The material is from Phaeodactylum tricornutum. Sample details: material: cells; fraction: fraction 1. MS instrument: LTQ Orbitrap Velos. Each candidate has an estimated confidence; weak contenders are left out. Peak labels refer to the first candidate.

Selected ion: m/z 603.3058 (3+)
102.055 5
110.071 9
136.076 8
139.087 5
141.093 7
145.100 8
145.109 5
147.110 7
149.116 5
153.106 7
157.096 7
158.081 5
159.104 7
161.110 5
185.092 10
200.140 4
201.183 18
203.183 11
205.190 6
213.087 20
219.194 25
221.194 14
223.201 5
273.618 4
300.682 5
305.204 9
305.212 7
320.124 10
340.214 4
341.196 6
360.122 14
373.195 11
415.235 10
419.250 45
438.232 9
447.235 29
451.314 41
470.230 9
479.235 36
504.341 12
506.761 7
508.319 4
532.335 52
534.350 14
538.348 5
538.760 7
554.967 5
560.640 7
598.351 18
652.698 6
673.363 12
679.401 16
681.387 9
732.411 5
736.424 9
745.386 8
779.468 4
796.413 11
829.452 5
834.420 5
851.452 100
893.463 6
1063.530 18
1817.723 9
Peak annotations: y1 +K[iTRAQ8plex] 451.314, y2 +M[Oxidation] 598.351, y3 +M[Oxidation] 745.386, y3^2 373.195, y5^2 +PD 479.235, b1 +[iTRAQ8plex]-N 419.250, b2 +I 532.335, b3 +F 679.401, b4 +G 736.424, b5 +D 851.452, b7 +PD 1063.530, y2-CH4SO 534.350, y3-CH4SO 681.387, y3-CH4SO^2 341.196, y4-CH4SO 796.413, y5-CH4SO 893.463, y5-CH4SO^2 447.235, y5-H2O^2 470.230, b5-NH3 834.420, a2 504.341, int. DP-CO 185.092, int. DP 213.087, int. FGD 320.124, int. PDM[Oxidation] 360.122, intact tag 305.212
Best hit: [iTRAQ8plex]-NIFGDPDM[Oxidation]M[Oxidation]K[iTRAQ8plex]
Match confidence: 0.99
Modifications: an iTRAQ 8-plex tag on the N-terminus, oxidation on M8, oxidation on M9 and an iTRAQ 8-plex tag on K10; Chemical formula: C64[13C]14H126N18[15N]2O24S2; Theoretical neutral mass: 1806.9106 Da; Matched intensity: 64%; Cleavages seen: 8 of 9; Observed mass: 1806.896 Da; Stretches of unproven order: P6-D7